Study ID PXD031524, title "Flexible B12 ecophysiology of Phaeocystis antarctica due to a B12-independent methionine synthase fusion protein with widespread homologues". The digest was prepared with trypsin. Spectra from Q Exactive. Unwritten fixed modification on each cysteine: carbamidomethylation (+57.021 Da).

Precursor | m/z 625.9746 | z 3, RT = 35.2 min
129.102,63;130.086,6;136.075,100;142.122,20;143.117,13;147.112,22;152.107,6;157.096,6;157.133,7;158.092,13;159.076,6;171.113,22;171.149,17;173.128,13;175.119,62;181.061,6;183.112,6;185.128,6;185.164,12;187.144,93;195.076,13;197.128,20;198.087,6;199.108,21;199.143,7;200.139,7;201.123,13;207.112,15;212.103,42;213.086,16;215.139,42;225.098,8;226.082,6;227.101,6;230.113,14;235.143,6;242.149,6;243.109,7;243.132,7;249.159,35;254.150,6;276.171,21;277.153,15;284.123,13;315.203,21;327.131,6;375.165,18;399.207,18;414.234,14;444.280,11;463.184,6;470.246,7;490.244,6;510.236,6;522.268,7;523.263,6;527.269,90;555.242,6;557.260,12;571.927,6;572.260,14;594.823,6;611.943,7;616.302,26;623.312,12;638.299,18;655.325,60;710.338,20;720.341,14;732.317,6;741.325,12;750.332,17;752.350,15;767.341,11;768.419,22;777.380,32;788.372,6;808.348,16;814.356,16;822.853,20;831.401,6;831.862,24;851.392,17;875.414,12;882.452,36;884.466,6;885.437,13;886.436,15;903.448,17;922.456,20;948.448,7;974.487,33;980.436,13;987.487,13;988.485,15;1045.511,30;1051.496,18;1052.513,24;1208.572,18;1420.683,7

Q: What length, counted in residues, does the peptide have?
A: It contains 16 residues.

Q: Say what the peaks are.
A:
immonium Y 136.075
y1-NH3 158.092
y1 175.119
a2 187.144
b2-H2O 197.128
b2 215.139
a3 315.203
internal-PNY 375.165
y3 399.207
y4 470.246
y5-NH3 510.236
y9++ 523.263
y5 527.269
y6-NH3 638.299
y6 655.325
y12++ 710.338
y7 768.419
b7 831.401
b15++ 851.392
y8 882.452
y9 1045.511
y10 1208.572

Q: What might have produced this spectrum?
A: LTQNPNYYNLQGASHR - high

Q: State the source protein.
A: Helicase ATP-binding domain-containing protein (PANT1444_LOCUS15778, A0A7S0F0X3), residues 397 to 412.

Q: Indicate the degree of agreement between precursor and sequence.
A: Theoretical m/z 625.9747; mass error -0.2 ppm.

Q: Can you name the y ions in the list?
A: y1, y3, y4, y5, y6, y7, y8, y9, y10 and y12.